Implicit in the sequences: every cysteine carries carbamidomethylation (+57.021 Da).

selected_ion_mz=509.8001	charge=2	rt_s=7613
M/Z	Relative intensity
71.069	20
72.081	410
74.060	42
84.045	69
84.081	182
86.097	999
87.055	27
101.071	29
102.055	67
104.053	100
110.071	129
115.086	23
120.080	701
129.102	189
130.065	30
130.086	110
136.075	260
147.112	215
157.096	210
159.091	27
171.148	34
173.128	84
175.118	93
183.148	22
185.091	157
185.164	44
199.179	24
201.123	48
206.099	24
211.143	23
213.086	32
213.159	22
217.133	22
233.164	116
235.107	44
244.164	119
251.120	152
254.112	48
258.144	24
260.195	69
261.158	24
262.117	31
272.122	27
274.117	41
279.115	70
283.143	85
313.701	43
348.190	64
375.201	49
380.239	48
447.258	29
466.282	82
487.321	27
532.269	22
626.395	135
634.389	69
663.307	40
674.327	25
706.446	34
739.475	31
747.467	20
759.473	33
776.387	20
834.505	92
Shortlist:
- SPSIFNLLK (99%)
Backbone bonds with an ion: 7 of 8; Protein's organism: Sparus aurata; Neutral mass: 1017.586 Da; Stretches of unproven order: N6-L7
Fragment assignments: imm K-NH3 at 84.081 | imm L/I at 86.097 | imm N at 87.055 | imm F at 120.080 | y_1-H2O at 129.102 | y_1-NH3 at 130.086 | y_1 at 147.112 | a_2 at 157.096 | int SI-CO at 173.128 | b_2 at 185.091 | int SI at 201.123 | int IF-CO at 233.164 | y_4++ at 244.164 | b_3-H2O at 254.112 | y_2 at 260.195 | int IF at 261.158 | int FN at 262.117 | b_3 at 272.122 | int SIF at 348.190 | int IFN at 375.201 | y_8++ at 466.282 | y_4 at 487.321 | b_5 at 532.269 | y_5 at 634.389 | y_6 at 747.467 | y_7 at 834.505

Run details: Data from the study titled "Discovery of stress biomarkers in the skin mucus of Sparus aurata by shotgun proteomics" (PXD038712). Source species: Sparus aurata. Experimental condition: material: skin mucus; treatment: hypoxia. The digesting enzyme was trypsin. Source instrument: Q Exactive.